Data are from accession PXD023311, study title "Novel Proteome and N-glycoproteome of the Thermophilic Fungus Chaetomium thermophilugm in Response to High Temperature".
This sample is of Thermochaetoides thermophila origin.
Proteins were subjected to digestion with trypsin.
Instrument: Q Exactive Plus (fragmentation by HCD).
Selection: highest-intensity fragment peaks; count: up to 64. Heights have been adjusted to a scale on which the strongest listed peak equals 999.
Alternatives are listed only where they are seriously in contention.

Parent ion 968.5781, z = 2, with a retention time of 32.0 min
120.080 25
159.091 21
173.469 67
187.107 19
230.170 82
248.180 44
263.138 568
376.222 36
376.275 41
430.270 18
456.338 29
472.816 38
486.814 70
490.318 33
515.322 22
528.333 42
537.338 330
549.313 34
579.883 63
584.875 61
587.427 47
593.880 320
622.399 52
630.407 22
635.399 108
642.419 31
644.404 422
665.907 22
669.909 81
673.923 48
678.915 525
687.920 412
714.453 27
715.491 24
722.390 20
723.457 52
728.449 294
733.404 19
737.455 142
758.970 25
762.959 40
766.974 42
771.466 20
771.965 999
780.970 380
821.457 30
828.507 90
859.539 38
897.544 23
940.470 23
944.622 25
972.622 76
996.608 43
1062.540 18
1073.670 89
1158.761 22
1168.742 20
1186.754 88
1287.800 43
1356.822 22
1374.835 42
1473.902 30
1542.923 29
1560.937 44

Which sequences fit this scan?
(tmt)-K(tmt)QGSITITSVSLPF
Confidence: 99%
Runners-up: none found

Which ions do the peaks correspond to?
- immonium F, 120.08
- internal-SV, 187.11
- tag ion, 230.17
- y2+, 263.14
- y3+, 376.22
- b7-H2O++, 584.88
- b1+, 587.43
- b7++, 593.88
- b8-H2O++, 635.40
- b8++, 644.40
- b9-H2O++, 678.92
- b9++, 687.92
- b2+, 715.49
- b10-H2O++, 728.45
- b10++, 737.46
- b11-H2O++, 771.97
- b11++, 780.97
- b12-H2O++, 828.51
- b4+, 859.54
- a5+, 944.62
- b5+, 972.62
- b6+, 1073.67
- a7+, 1158.76
- b7-H2O+, 1168.74
- b7+, 1186.75
- b8+, 1287.80
- b9-H2O+, 1356.82
- b9+, 1374.84
- b10+, 1473.90
- b11-H2O+, 1542.92
- b11+, 1560.94

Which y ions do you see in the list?
y2 and y3.

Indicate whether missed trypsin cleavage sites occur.
Yes: after K1 (1 in all).